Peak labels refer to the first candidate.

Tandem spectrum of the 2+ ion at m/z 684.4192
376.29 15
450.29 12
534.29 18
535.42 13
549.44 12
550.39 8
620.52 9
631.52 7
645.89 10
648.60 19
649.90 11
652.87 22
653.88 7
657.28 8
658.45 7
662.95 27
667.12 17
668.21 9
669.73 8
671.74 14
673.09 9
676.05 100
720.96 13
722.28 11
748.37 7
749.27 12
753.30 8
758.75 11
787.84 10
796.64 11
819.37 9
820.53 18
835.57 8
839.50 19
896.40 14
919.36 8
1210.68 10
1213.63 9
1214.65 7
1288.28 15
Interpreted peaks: 376.29 (y1 +K(+229.16)); 534.29 (y3 +GT); 748.37 (y5 +TI); 819.37 (y6 +A); 450.29 (b2 +(+229.16)-GY); 549.44 (b3 +V); 620.52 (b4 +A)
Likeliest peptide: (+229.16)-GYVATIGTK(+229.16) (99%)
Modified residues: a TMT 6/10/11-plex tag on the N-terminus and a TMT 6/10/11-plex tag on K9
Chemical formula: C57[13C]8H108N12[15N]2O17
Calculated mass: 1366.8226 Da
Explained intensity: 15%
Species: Mus musculus
Specificity: one end was not made by the enzyme

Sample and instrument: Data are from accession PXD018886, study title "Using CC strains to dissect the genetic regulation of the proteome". Sample organism: Mus musculus. The sample: material: liver; strain: Collaborative Cross inbred strains (mixed); mixed: 10 Collaborative Cross mice of both sexes plus pooled reference channel. Cleavage enzyme: trypsin. Instrument: Orbitrap Fusion Lumos, CID. Fragment tolerance: 0.5 m/z.